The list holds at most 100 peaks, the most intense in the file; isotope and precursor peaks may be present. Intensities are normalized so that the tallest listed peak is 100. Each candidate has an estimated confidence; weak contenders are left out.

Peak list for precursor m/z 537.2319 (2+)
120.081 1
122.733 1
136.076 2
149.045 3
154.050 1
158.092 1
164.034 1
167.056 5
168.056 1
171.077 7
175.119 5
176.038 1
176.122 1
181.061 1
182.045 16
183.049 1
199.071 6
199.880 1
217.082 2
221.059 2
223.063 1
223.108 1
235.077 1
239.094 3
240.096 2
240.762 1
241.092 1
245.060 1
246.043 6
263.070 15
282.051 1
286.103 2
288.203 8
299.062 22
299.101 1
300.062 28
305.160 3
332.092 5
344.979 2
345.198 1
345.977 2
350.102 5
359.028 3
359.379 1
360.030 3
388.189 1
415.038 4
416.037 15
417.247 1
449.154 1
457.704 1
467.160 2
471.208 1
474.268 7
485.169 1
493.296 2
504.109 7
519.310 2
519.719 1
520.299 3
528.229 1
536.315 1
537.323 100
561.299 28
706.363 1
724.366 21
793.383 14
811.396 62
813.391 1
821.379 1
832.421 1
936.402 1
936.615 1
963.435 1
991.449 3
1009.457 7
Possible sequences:
1. DM[+15.9949]SYSGELR | 99%
Modified residues: oxidation on M2
Chemical formula: C43H68N12O18S
Mass error: -0.3 ppm
Cleavages seen: 7 of 8
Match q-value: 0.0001
Source protein: Inosine-5'-monophosphate dehydrogenase (LOC113508532, A0A7E5X472)
Protein positions: 479-487
Protein's organism: Trichoplusia ni
Interpreted peaks:
ion	m/z
immonium Y	136.076
y1-NH3	158.092
y1	175.119
y1+i	176.122
b2-CH4SO	199.071
a2	235.077
b2-H2O	245.060
b2	263.070
b3-CH4SO	286.103
y2	288.203
b3-H2O	332.092
b3	350.102
y3	417.247
y8-NH3(2+)	471.208
y4	474.268
M[+15.9949]SYS internal	485.169
precursor-H2O(2+)	528.229
y5	561.299
y6	724.366
y7-H2O	793.383
y7	811.396

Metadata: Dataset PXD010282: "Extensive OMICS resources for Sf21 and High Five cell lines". Species in the dataset: Spodoptera frugiperda and Trichoplusia ni. Sample conditions: strain: High Five; material: cells; extract: tryptic peptides, high pH reversed-phase prefractionated; method: MaxQuant Andromeda peak list, HCD FTMS. Digested with trypsin. These are deconvoluted peaks, so an ion of higher charge, the precursor included, can appear at its 1+ m/z.